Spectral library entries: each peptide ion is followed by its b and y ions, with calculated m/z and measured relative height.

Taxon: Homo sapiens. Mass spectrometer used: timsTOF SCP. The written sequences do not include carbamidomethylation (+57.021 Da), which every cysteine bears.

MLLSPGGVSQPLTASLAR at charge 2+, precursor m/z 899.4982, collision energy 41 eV
```text
245.132 [0.756] <b2>,
358.216 [1.000] <b3>,
445.248 [0.524] <b4>,
446.272 [0.427] <y4>,
517.309 [0.713] <y5>,
542.301 [0.262] <b5>,
599.322 [0.299] <b6>,
618.357 [0.860] <y6>,
656.344 [0.287] <b7>,
731.441 [0.384] <y7>,
755.412 [0.835] <b8>,
828.494 [0.335] <y8>,
842.444 [0.152] <b9>,
956.552 [0.244] <y9>,
970.503 [0.305] <b10>,
1043.584 [0.762] <y10>,
1067.555 [0.360] <b11>,
1199.674 [0.171] <y12>,
1256.696 [0.268] <y13>,
1353.749 [0.342] <y14>
```

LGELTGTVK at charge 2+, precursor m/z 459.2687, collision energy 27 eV
```text
300.155 [0.362] <b3>,
347.229 [0.231] <y3>,
404.250 [0.667] <y4>,
505.298 [0.442] <y5>,
618.382 [1.000] <y6>,
747.425 [0.487] <y7>,
804.446 [0.647] <y8>
```

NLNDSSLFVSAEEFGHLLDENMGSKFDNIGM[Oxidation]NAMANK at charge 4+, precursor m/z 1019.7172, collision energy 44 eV
```text
342.177 [0.261] <b3>,
457.204 [0.456] <b4>,
463.233 [0.461] <y4>,
544.236 [0.472] <b5>,
852.370 [0.322] <y8>,
872.894 [1.000] <y16^2+>,
891.421 [0.311] <b8>,
1108.493 [0.517] <y20^2+>,
1335.609 [0.633] <y24^2+>
```

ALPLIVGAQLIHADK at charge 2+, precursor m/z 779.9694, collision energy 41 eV
```text
262.140 [0.308] <y2>,
282.181 [0.487] <b3>,
333.177 [0.543] <y3>,
395.265 [0.872] <b4>,
470.236 [0.432] <y4>,
508.349 [0.816] <b5>,
583.320 [0.325] <y5>,
607.418 [0.423] <b6>,
664.439 [0.389] <b7>,
696.404 [1.000] <y6>,
735.476 [0.273] <b8>,
824.462 [0.321] <y7>,
863.535 [0.338] <b9>,
895.500 [0.209] <y8>,
952.521 [0.615] <y9>,
976.619 [0.244] <b10>,
1051.589 [0.786] <y10>,
1164.674 [0.291] <y11>,
1374.810 [0.256] <y13>
```

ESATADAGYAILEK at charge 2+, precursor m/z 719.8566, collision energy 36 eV
```text
276.155 [1.000] <y2>,
288.119 [0.769] <b3>,
389.167 [0.741] <b4>,
389.239 [0.993] <y3>,
502.324 [0.755] <y4>,
573.361 [0.503] <y5>,
575.231 [0.448] <b6>,
703.289 [0.406] <b8>,
793.445 [0.531] <y7>,
864.483 [0.524] <y8>,
979.509 [0.427] <y9>,
1050.547 [0.385] <y10>
```